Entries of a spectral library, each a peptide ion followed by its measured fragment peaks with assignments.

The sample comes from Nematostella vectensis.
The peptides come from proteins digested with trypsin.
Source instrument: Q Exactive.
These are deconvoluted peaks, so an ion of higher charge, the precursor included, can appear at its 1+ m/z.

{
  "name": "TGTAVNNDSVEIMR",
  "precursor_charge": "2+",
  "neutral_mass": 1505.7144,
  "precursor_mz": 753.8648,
  "msms": {"1552.413": 0.05, "1460.729": 0.30, "1177.556": 0.21, "1176.567": [0.40, "y10+"], "1088.462": 0.04, "1078.512": 0.34, "1077.495": [1.00, "y9+"], "1060.469": [0.14, "y9-NH3+"], "963.452": [0.45, "y8+"], "849.415": [0.31, "y7+"], "798.388": 0.05, "744.850": [0.05, "parent-H2O++"], "734.384": [0.50, "y6+"], "657.312": 0.06, "548.284": [0.27, "y4+"], "506.249": 0.05, "466.265": 0.06, "419.245": [0.15, "y3+"], "412.218": [0.06, "b5-H2O+"], "402.234": 0.08, "394.205": 0.04, "385.211": 0.04, "384.221": 0.05, "369.949": 0.04, "331.160": [0.30, "b4+"], "313.151": [0.58, "b4-H2O+"], "306.159": [0.21, "y2+"], "295.137": 0.05, "287.134": 0.10, "285.155": [0.17, "int AVN"], "260.124": [0.28, "b3+"], "244.165": 0.05, "242.113": [0.39, "b3-H2O+"], "214.119": [0.05, "int VN"], "212.103": 0.05, "175.119": [0.32, "y1+"], "173.092": [0.05, "int TA"], "159.077": [0.18, "b2+"], "143.118": 0.05, "136.075": 0.05}
}
Assignment confidence: almost certain

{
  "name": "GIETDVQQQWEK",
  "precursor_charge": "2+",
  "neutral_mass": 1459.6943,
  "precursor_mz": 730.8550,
  "msms": {"1313.638": 0.09, "1291.592": 0.09, "1290.604": [0.12, "y10+"], "1272.573": [0.05, "y10-H2O+"], "1161.549": [0.39, "y9+"], "1060.507": [0.28, "y8+"], "945.482": [0.26, "y7+"], "897.385": 0.09, "846.408": [0.36, "y6+"], "829.383": [0.18, "y6-NH3+"], "828.397": [0.07, "y6-H2O+"], "718.351": [0.20, "y5+"], "701.323": [0.10, "y5-NH3+"], "700.327": 0.05, "687.402": 0.05, "683.301": 0.05, "590.293": [0.10, "y4+"], "573.263": [0.07, "y4-NH3+"], "572.280": [0.06, "y4-H2O+"], "498.221": [0.05, "b5-H2O+"], "462.235": [0.23, "y3+"], "427.181": 0.06, "399.188": 0.07, "372.152": 0.05, "346.123": [0.05, "int ETD"], "328.114": [0.05, "int ETD-H2O"], "300.154": [0.10, "b3+"], "276.156": [0.08, "y2+"], "258.145": [0.09, "y2-H2O+"], "257.125": [0.05, "int QQ"], "231.097": [0.05, "int ET"], "213.088": [0.09, "int ET-H2O"], "181.097": 0.06, "171.113": [0.50, "b2+"], "147.113": [0.15, "y1+"], "143.118": [1.00, "a2+"], "136.076": 0.17, "130.087": [0.11, "y1-NH3+"], "129.102": [0.11, "y1-H2O+"], "102.055": [0.11, "Imm-E"]}
}
Assignment confidence: almost certain